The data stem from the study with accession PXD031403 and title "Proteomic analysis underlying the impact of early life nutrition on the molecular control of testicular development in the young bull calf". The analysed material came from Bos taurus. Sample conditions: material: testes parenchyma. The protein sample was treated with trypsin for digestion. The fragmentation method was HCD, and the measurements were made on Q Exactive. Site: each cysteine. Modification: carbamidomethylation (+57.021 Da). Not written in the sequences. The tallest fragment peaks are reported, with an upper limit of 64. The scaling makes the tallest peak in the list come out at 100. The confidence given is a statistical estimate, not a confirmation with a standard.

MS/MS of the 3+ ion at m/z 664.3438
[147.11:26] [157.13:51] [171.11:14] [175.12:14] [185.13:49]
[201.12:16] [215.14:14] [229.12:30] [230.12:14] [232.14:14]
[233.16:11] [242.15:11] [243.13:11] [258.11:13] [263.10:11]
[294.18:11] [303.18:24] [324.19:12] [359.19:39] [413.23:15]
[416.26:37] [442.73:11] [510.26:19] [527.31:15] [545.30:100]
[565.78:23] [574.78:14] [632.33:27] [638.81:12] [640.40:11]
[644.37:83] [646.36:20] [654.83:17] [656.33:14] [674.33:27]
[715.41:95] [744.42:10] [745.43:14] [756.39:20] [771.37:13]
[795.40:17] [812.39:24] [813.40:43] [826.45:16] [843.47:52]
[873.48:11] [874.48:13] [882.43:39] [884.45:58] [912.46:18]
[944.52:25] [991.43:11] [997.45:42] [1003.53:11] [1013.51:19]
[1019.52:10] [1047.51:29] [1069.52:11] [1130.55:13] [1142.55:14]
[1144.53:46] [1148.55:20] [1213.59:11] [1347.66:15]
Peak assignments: y1 175.12, y2 232.14, y3 303.18, y4 416.26, y5 545.30, y6 644.37, y7 715.41, y8 843.47, y9 944.52, b2 229.12, b6 756.39, b7 884.45, b7++ 442.73, b8 1047.51, b9 1148.55, b9++ 574.78, b10++ 638.81, b11 1347.66, b11++ 674.33, y8-H2O++ 413.23, b9-H2O 1130.55, b9-H2O++ 565.78, a2 201.12, a8 1019.52, internal-IA-CO 157.13, internal-AV 171.11, internal-IA 185.13, internal-LE-CO 215.14, internal-TQ 230.12, internal-IAG 242.15, internal-LE 243.13, internal-EQ 258.11
Proposed sequence: IDERLEQYTQAVEIAGR (confident)
Modifications: none | Formula: C85H139N25O30 | Calculated mass: 1990.0120 Da | Mass error: -1.2 ppm | Backbone bonds with an ion: 12 of 16 | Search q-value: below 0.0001 | Species: Bos taurus | Neutral mass: 1990.010 Da | Residues the ladder does not order: I1-D2, E3-E6